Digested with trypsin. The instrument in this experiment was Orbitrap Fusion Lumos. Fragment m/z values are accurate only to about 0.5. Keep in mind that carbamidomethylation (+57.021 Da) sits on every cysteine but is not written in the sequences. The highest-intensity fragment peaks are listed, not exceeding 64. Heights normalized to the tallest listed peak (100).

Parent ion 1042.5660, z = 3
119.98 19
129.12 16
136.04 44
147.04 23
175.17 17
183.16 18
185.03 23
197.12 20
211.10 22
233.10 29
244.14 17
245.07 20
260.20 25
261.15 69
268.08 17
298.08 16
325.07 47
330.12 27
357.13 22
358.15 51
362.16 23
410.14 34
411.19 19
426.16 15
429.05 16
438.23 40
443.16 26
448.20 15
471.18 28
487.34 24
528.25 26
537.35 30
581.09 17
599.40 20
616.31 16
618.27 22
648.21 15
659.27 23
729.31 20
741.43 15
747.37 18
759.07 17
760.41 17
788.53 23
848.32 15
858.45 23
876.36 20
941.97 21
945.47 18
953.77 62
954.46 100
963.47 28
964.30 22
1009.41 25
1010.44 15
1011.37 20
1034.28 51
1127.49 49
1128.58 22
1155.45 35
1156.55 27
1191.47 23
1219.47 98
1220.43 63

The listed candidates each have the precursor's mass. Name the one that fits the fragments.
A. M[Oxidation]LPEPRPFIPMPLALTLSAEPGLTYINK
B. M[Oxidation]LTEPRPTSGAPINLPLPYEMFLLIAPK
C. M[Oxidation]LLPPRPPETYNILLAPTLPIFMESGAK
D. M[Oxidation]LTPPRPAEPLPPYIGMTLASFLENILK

M[Oxidation]LTPPRPAEPLPPYIGMTLASFLENILK (D).

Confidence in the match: 99%
Marked peaks:
y1+: 147.04
y2+: 260.20
y4+: 487.34
y5+: 616.31
y6+: 729.31
y7+: 876.36
y8+: 963.47
y9+: 1034.28
y17++: 954.46
b2+: 261.15
b3+: 362.16
b9+: 1009.41
b11+: 1219.47
y1-H2O+: 129.12
y7-H2O+: 858.45
a2+: 233.10
a5+: 528.25
F immonium: 119.98
Y immonium: 136.04
b11+ isotope: 1220.43